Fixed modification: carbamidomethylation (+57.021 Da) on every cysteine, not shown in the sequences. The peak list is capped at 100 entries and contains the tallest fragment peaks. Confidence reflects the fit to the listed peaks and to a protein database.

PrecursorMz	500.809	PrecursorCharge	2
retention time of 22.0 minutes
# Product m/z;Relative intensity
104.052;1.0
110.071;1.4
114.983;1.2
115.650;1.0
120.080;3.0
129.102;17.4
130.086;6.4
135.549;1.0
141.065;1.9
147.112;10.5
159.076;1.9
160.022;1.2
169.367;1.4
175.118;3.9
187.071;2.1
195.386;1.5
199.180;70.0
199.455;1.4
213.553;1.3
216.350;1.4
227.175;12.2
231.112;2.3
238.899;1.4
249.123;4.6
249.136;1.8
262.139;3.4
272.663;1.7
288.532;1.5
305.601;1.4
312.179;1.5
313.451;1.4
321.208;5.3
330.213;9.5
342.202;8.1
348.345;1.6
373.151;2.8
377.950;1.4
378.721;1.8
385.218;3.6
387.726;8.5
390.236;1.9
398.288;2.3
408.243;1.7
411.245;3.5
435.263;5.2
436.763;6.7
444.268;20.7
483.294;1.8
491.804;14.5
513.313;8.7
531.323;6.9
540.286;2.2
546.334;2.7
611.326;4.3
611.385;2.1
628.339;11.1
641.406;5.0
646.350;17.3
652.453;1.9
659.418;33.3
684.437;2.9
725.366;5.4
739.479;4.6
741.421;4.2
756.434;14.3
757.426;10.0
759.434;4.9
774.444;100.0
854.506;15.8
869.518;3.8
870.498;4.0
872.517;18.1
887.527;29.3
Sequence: IIDLRKDK
P(correct): 99%
Explained intensity: 74%; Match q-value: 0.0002; Protein match: MscS Mechanosensitive ion channel (Fjoh_2049, A5FI89); Position in protein: 140-147; Measured neutral mass: 999.603 Da; Order taken from the database: none
Explained peaks:
774.444	y6
199.180	a2
659.418	y5
887.527	y7
444.268	y7^2
129.102	y1-H2O
854.506	b7
491.804	prec-H2O^2
756.434	y6-H2O
227.175	b2
147.112	y1
330.213	y5^2
513.313	internal DLRK
387.726	y6^2
342.202	b3
130.086	y1-NH3
321.208	y5-H2O^2
435.263	y7-H2O^2
641.406	y5-H2O
739.479	b6
870.498	y7-NH3
869.518	y7-H2O
385.218	internal DLR
262.139	y2
546.334	y4
398.288	internal LRK
611.385	b5
390.236	y3
378.721	y6-H2O^2

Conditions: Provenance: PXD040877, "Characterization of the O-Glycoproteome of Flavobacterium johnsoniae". The sample is from Flavobacterium johnsoniae UW101. Experimental condition: strain: UW101; extract: SDS-PAGE gel bands, trypsin digest. Protease: trypsin. Spectrometer: Orbitrap Fusion Lumos.